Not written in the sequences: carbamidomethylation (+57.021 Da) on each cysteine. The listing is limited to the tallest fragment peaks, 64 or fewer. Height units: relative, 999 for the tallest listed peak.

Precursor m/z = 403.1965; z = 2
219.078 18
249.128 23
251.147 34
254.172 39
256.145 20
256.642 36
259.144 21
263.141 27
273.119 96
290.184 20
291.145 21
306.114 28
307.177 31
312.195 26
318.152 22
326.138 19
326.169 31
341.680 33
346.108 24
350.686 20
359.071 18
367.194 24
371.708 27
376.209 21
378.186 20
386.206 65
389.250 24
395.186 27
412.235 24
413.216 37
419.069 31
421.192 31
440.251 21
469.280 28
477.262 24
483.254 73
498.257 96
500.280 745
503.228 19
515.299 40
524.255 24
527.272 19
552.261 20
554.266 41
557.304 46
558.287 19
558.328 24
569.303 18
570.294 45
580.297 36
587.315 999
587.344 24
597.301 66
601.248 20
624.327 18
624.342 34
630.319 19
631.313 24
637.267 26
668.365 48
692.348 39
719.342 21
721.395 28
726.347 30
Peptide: SMSPIDR [0.65]
Precursor neutral mass: 804.378 Da
Fragment matches:
b2: 219.078
y2-NH3: 273.119
b3: 306.114
int PID: 326.169
y3-NH3: 386.206
y4-NH3: 483.254
y4: 500.280
y5-H2O: 569.303
y5-NH3: 570.294
y5: 587.315

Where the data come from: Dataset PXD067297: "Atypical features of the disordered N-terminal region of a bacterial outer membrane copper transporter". Organism of origin: Caulobacter vibrioides NA1000. Conditions of this sample: strain: NA1000; medium: PYE. Proteins were cut into peptides with trypsin. Run on timsTOF Pro.